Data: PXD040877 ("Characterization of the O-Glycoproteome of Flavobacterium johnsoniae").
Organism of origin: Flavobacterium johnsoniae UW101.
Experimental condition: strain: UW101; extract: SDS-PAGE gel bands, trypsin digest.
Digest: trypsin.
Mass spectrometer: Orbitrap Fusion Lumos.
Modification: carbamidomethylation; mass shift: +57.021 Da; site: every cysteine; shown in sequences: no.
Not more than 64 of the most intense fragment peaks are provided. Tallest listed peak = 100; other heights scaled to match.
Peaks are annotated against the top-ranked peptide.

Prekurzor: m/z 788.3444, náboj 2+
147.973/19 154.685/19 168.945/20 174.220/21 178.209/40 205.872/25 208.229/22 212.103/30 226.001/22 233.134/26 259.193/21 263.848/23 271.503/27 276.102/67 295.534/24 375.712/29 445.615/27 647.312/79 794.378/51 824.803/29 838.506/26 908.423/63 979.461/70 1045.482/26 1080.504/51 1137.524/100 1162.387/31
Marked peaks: y6 647.31 | y7 +F 794.38 | y8 +N 908.42 | y9 +A 979.46 | y10 +T 1080.50 | y11 +G 1137.52 | b3 +AGM(+15.99) 276.10 | b3-CH4SO 212.10
Proposed peptide: AGM(+15.99)YGTANFGSNNQK
Match probability: 99%
Modified residues: oxidation on M3
Formula: C65H98N20O24S
Monoisotopic mass: 1574.6784 Da
Backbone bonds with an ion: 7 of 14
Protein match: Efflux transporter, RND family, MFP subunit (Fjoh_1267, A5FKH6)
Observed mass: 1574.674 Da